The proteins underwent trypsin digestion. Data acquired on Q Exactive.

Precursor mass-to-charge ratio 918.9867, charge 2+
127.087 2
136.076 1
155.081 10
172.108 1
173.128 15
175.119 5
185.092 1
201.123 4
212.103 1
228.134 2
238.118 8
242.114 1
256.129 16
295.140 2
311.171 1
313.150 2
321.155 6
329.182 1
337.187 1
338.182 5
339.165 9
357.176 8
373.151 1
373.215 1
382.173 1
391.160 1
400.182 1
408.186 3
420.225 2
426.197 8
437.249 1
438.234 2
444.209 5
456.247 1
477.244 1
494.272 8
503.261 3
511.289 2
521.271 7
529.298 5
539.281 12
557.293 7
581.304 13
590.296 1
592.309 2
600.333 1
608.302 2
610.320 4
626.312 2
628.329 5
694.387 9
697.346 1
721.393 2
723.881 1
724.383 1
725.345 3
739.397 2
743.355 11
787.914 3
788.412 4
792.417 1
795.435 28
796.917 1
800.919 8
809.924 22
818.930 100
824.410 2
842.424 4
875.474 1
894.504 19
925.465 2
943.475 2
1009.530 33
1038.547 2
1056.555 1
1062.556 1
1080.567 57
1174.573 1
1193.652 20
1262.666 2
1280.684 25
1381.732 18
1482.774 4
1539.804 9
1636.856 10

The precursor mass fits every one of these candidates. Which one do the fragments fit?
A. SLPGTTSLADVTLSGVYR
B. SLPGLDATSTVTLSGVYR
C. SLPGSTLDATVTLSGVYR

Answer: A

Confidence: firm, 99%
Assigned peaks: int PG-CO at 127.087; imm. Y at 136.076; int PG at 155.081; a(2) at 173.128; y(1) at 175.119; b(2) at 201.123; int PGT-H2O at 238.118; int PGT at 256.129; y(2)-NH3 at 321.155; b(4)-H2O at 337.187; y(2) at 338.182; int PGTT at 357.176; y(3)-NH3 at 420.225; y(3) at 437.249; b(5)-H2O at 438.234; int PGTTS at 444.209; b(5) at 456.247; y(4)-NH3 at 477.244; y(4) at 494.272; a(6) at 529.298; b(6)-H2O at 539.281; b(6) at 557.293; y(5) at 581.304; b(7)-H2O at 626.312; y(6) at 694.387; b(8)-H2O at 739.397; y(7) at 795.435; y(16)-H2O^2 at 809.924; y(16)^2 at 818.930; y(17)^2 at 875.474; y(8) at 894.504; b(10)-H2O at 925.465; b(10) at 943.475; y(9) at 1009.530; y(10)-H2O at 1062.556; y(10) at 1080.567; y(11) at 1193.652; y(12)-H2O at 1262.666; y(12) at 1280.684; y(13) at 1381.732; y(14) at 1482.774; y(15) at 1539.804; y(16) at 1636.856